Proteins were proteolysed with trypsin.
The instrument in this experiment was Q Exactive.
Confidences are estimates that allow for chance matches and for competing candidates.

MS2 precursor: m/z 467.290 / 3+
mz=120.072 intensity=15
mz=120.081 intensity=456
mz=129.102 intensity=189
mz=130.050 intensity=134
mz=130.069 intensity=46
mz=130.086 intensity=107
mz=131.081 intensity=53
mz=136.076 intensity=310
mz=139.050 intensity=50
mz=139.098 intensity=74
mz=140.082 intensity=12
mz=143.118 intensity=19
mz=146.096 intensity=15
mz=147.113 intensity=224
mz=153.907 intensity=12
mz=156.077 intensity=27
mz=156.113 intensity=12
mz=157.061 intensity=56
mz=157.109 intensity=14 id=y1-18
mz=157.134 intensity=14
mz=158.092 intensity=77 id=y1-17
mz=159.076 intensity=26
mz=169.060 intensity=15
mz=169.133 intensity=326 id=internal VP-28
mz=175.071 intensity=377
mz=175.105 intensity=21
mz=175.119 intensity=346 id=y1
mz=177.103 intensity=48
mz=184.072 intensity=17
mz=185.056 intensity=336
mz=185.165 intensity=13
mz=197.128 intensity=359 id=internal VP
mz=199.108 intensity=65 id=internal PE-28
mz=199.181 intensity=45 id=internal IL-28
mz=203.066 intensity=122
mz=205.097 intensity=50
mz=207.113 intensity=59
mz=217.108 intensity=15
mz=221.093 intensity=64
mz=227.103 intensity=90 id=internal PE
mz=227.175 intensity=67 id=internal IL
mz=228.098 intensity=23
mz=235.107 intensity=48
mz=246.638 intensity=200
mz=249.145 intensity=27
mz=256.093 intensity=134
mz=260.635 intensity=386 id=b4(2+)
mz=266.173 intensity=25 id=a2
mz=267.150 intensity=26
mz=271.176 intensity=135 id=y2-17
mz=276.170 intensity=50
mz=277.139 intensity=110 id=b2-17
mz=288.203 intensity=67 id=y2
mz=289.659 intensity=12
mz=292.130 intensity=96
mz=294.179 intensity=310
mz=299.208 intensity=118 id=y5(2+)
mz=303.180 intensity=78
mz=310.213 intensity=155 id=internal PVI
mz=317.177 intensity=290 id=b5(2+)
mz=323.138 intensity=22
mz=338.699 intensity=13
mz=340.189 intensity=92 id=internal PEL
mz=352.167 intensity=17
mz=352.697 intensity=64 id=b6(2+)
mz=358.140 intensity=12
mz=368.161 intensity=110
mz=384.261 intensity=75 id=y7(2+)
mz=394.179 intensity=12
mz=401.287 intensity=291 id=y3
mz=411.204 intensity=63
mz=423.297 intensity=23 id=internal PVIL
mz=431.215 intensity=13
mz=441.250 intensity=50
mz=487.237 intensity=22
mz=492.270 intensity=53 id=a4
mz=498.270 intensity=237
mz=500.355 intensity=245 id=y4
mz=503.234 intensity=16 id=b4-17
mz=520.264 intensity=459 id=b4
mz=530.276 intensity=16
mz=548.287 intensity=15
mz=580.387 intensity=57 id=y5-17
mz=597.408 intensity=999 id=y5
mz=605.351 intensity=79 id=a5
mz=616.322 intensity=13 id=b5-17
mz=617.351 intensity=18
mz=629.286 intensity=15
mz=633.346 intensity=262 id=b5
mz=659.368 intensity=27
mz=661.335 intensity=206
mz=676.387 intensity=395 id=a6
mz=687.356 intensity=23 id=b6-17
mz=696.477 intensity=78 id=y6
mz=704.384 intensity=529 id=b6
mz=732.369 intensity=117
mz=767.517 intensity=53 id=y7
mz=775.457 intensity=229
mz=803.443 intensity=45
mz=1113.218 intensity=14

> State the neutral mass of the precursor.
Neutral mass: 1398.848 Da; formula: (m/z − 1.00728) × 3.

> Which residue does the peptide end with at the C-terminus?
Arginine (R)

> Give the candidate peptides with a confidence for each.
RHPELAVPVILR, confident, 99%
Likely interfering peptide: DSAYGFFK (2+), giving y1 147.113, b2 203.066, y2 294.179, y3 441.250, y4 498.270, y5 661.335, y6 732.369